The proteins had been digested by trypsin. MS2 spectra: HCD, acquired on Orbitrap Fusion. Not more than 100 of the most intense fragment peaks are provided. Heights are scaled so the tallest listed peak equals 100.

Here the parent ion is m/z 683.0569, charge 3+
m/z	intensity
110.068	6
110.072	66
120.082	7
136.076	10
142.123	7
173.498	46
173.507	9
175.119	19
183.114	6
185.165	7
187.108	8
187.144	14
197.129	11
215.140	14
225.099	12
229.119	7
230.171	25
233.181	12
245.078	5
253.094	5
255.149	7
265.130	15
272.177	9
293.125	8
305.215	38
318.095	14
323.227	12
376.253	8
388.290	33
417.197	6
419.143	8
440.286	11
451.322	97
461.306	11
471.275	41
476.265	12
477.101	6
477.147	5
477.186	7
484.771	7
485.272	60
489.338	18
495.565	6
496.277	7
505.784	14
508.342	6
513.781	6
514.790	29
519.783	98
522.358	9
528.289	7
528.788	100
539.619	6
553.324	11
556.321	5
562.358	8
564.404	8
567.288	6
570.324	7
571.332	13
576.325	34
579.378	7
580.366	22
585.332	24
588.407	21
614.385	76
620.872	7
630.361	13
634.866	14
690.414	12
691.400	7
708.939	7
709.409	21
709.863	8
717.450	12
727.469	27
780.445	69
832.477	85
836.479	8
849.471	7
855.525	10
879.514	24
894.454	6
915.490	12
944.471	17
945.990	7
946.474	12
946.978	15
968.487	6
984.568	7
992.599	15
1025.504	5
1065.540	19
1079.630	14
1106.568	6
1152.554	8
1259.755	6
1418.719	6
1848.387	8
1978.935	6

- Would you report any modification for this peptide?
  Yes, record a TMTpro tag on K7 and a TMTpro tag on K12.

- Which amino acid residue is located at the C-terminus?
  Lysine, symbol K.

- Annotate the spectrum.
  136.076 -> immonium Y, 187.144 -> a2, 197.129 -> b2-18, 215.140 -> b2, 305.215 -> intact tag, 417.197 -> b4, 451.322 -> y1, 614.385 -> y2, 708.939 -> y6^2, 727.469 -> y3, 855.525 -> y4, 984.568 -> y5

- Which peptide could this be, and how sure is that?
  LTSDDVK(tmtpro)EQIYK(tmtpro)
Probability: 0.99

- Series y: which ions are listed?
  y1, y2, y3, y4, y5 and y6.